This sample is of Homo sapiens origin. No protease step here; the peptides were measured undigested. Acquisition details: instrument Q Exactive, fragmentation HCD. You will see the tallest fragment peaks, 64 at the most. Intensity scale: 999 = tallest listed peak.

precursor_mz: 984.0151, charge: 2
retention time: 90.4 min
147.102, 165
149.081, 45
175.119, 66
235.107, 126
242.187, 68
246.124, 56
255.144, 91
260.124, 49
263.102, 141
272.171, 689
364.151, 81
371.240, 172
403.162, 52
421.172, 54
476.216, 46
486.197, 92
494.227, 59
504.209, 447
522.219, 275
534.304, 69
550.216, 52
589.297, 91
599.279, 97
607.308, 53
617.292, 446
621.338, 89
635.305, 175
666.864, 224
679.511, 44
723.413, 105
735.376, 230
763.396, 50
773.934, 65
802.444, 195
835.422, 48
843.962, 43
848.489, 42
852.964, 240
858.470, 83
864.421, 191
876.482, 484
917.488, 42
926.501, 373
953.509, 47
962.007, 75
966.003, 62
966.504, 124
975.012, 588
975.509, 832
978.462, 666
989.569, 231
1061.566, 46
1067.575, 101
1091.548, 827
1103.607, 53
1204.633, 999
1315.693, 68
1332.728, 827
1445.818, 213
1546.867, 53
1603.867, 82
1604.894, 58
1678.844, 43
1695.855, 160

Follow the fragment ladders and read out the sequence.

The precursor appears at m/z 984.0151 with charge 2+; its neutral mass is 1966.016 Da.

y series | from C-terminus | start H2O + H+ (19.018):
y1 175.119: +156.101 = R
y2 272.171: +97.052 = P
y3 371.240: +99.069 = V
y4 534.304: +163.064 = Y
y5 621.338: +87.034 = S
y6 735.376: +114.038 = N
y7 864.421: +129.045 = E
y8 978.462: +114.041 = N
y9 1091.548: +113.086 = L/I
y10 1204.633: +113.085 = L/I
y11 1332.728: +128.095 = K
y12 1445.818: +113.090 = L/I
y13 1546.867: +101.049 = T
Gap from the last y ion to MH+: 420.16 = residues not identified by this step

In the b series, reading runs from the N-terminus and begins at a proton (1.007):
b2 263.102: +262.095 = a gap that may be D + F, or M + M (this step gives no order)
b3 364.151: +101.049 = T
b4 421.172: +57.021 = G
b5 522.219: +101.047 = T
b6 635.305: +113.086 = L/I
b7 763.396: +128.091 = K
b8 876.482: +113.086 = L/I
b9 989.569: +113.087 = L/I
b10 1103.607: +114.038 = N
b? 1695.855: +592.248 = residues not identified by this step
Between the last b ion and the whole peptide (MH+ - H2O): 253.16 = a gap that may be P + R (this step gives no order)

What the steps support is [gap 262.095]TGTLKLLNENSYVPR; they leave the rest open. L is written for L/I.

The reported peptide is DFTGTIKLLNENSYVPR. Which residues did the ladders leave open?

DF weighs 262.095, for the gap of 262.095.
Its calculated mass is 1966.016 Da, and the precursor gives 1966.016.

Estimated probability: 99%
Ion assignments: {"y10": 1204.63, "precursor-NH3++": 975.51, "y11": 1332.73, "y9": 1091.55, "y2": 272.17, "y8": 978.46, "precursor-H2O++": 975.01, "b8": 876.48, "b5-H2O": 504.21, "b6-H2O": 617.29, "y16++": 926.50, "b5": 522.22, "y15++": 852.96, "b9": 989.57, "y6": 735.38, "y11++": 666.86, "y12": 1445.82, "y14++": 802.44, "y7": 864.42, "b6": 635.31, "y3": 371.24, "b15": 1695.86, "b2": 263.10, "a2": 235.11, "y12++": 723.41, "y2-NH3": 255.14, "y5": 621.34, "b8-H2O": 858.47, "y14": 1603.87, "b3": 364.15, "y4": 534.30, "y11-NH3": 1315.69, "internal IK": 242.19, "y1": 175.12, "y13++": 773.93, "a5": 494.23, "b4": 421.17, "b10": 1103.61, "y13": 1546.87, "a6": 607.31, "b4-H2O": 403.16, "b7": 763.40, "internal TGT": 260.12, "b15-NH3": 1678.84, "y15-H2O++": 843.96, "y16-H2O++": 917.49, "a8": 848.49}